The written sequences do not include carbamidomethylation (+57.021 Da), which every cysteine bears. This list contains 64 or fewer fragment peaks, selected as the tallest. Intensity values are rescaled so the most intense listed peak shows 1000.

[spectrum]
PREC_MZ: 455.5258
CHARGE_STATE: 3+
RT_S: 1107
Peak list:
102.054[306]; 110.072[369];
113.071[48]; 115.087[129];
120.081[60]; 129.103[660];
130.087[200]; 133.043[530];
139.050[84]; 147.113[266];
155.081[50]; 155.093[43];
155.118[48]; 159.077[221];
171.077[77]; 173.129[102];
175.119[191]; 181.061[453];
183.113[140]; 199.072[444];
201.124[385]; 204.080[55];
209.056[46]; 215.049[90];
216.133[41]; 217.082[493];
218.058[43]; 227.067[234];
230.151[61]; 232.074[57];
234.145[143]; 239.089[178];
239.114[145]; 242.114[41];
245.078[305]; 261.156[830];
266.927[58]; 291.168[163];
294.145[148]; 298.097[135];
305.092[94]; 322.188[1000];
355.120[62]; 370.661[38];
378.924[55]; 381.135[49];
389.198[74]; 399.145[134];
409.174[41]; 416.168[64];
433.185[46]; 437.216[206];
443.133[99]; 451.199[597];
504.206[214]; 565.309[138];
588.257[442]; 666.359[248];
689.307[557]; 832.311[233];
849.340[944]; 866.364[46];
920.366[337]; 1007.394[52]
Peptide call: EDLSACTHCGSK (prob. 99%)
PTMs: only the fixed ones
Chemical formula: C52H85N17O22S2
Monoisotopic mass: 1363.5496 Da
Matched intensity: 64%
Backbone bonds with an ion: 10 of 11
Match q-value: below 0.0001
Stretches of unproven order: E1-D2
Annotation: 102.054: a1; 110.072: H immonium; 129.103: y1-H2O; 130.087: y1-NH3; 133.043: C(cam) immonium; 147.113: y1; 159.077: internal-SA; 173.129: internal-LS-CO; 183.113: internal-LS-H2O; 201.124: internal-LS; 204.080: internal-AC-CO; 216.133: y2-H2O; 217.082: a2; 218.058: internal-CG; 227.067: b2-H2O; 232.074: internal-AC; 234.145: y2; 239.114: internal-TH; 245.078: b2; 291.168: y3; 298.097: internal-HC; 305.092: internal-CGS; 355.120: internal-HCG; 381.135: internal-CTH-H2O; 399.145: internal-CTH; 416.168: y7-H2O++; 433.185: y4-H2O; 451.199: y4; 504.206: y9++; 588.257: y5; 689.307: y6; 832.311: y7-NH3; 849.340: y7; 920.366: y8; 1007.394: y9

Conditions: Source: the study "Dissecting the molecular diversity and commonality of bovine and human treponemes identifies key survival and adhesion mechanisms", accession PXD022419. The sample: material: cell pellet. The protease here was trypsin. Which instrument? Q Exactive.